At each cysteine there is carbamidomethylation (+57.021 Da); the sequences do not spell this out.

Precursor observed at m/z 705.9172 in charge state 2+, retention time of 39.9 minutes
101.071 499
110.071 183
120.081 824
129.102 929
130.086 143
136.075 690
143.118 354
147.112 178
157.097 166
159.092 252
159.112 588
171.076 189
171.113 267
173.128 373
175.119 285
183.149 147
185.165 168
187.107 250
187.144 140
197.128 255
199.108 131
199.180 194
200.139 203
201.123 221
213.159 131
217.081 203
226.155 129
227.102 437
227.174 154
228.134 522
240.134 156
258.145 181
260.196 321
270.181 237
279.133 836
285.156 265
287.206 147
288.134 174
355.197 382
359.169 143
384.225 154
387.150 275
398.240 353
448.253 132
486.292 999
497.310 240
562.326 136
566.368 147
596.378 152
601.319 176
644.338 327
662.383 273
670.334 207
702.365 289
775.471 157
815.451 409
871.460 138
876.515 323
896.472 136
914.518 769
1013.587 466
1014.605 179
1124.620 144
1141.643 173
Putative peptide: LGVQVVITDPEKL - high
Calculated mass: 1409.8130 Da
Precursor error: +4.9 ppm
Bond coverage: 9 of 12
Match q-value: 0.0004
Measured neutral mass: 1409.820 Da
Cleavage: one end was not made by the enzyme
Stretches of unproven order: L1-G2, P10-E11, K12-L13
Peak annotations: Imm-Q = 101.071 | a2 = 143.118 | b2 = 171.113 | y2 = 260.196 | b3 = 270.181 | internal GVQ = 285.156 | internal PEK = 355.197 | internal GVQV = 384.225 | b4 = 398.240 | y4 = 486.292 | b5 = 497.310 | y10-H2O²⁺ = 562.326 | b6 = 596.378 | y5 = 601.319 | y6 = 702.365 | y7 = 815.451 | y8 = 914.518 | y9 = 1013.587 | y10-NH3 = 1124.620 | y10 = 1141.643

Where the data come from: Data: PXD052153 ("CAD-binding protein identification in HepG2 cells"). The sample is from Homo sapiens. Sample conditions: strain: HepG2; material: cell lysate; genotype: stable expression of FLAG-tagged CAD; treatment: pull-down with bait FLAG-CAD; extract: anti-FLAG M2 affinity purification, on-bead tryptic digest. Cleaved with trypsin. Recorded with HCD fragmentation (instrument: Q Exactive).